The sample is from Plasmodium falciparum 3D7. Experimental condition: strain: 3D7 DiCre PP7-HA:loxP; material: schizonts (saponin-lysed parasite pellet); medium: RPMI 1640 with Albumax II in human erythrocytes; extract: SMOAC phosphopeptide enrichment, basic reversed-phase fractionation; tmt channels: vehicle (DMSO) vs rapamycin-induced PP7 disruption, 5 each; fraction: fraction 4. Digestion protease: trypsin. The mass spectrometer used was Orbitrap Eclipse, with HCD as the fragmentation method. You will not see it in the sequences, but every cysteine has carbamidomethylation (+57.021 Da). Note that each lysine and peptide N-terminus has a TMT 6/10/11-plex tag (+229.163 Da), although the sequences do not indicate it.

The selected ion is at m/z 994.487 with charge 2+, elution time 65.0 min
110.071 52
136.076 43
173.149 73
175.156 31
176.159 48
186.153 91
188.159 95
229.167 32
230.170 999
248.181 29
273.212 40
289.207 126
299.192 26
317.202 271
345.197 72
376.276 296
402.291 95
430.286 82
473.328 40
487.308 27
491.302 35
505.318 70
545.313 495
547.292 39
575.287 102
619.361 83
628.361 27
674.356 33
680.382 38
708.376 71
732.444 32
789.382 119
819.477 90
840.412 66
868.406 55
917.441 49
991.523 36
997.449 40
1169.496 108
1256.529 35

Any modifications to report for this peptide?
No, none.

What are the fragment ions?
{"y1": 376.276, "y2": 505.318, "y3": 619.361, "y4": 732.444, "y5": 819.477, "y7": 991.523, "b1": 317.202, "b2": 430.286, "b3": 545.313, "b4": 708.376, "b5": 868.406, "b6": 997.449, "b8": 1169.496, "b9": 1256.529, "y2-H2O": 487.308, "a1": 289.207, "a2": 402.291, "a4": 680.382, "a5": 840.412, "immonium Y": 136.076, "whole tag": 230.170}

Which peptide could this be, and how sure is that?
SIDYCEGDSLNEK - 0.99

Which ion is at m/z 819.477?
It is y5 at m/z 819.477: the last 5 residues (SLNEK), charge 1+.

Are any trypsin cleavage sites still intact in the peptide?
Zero missed sites.